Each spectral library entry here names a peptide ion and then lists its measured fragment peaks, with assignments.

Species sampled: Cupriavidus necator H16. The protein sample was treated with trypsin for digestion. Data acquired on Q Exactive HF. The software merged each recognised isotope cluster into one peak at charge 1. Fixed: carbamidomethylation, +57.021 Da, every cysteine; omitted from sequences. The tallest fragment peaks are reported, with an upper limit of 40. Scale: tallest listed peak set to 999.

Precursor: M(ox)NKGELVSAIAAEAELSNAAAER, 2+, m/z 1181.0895
129.102 240
153.222 51
175.119 230 y1
198.088 47 b2-CH4SO
217.065 81
226.119 50
243.146 69 NK internal
262.086 199 b2
281.125 72
300.156 49 GEL internal
309.156 104
373.156 81 b3-NH3
375.197 50 y3
390.181 90 b3
447.198 60 b4
512.249 69 b5-CH4SO
527.317 50
576.245 75 b5
689.325 87 b6
718.351 105 y7
724.396 87 b7-CH4SO
798.470 48
831.421 80 y8
961.482 57
1031.513 136 y10
1059.552 55 b10
1160.559 87 y11
1161.577 77
1231.588 201 y12
1243.017 49
1302.633 353 y13
1304.644 54
1415.697 230 y14
1486.741 272 y15
1573.781 999 y16
1672.834 337 y17
1785.915 120 y18
1915.964 68 b19
1971.973 117 y20
1973.019 118
Estimated confidence: high

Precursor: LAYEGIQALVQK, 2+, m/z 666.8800
101.071 48 imm(Q)
110.072 73
117.104 28
119.050 43
129.103 88 y1-H2O
130.087 36 y1-NH3
136.076 999 imm(Y)
147.113 94 y1
157.134 236 a2
185.129 250 b2
207.114 57 AY-CO internal
211.182 127
228.136 47 VQ internal
235.108 45 AY internal
239.769 26
241.156 40
257.161 50 y2-H2O
258.143 72 y2-NH3
265.118 119 YE-CO internal
269.297 31
275.172 99 y2
282.147 45
288.173 29
293.113 114 YE internal
299.172 30 GIQ internal
303.171 46
313.189 38 IQA internal
348.192 52 b3
350.136 65 YEG internal
370.211 38 GIQA internal
374.240 79 y3
486.886 32
487.322 44 y4
494.318 31
558.363 37 y5
582.352 27
686.420 66 y6
856.523 97 y8
985.564 70 y9
1102.796 32
Estimated confidence: high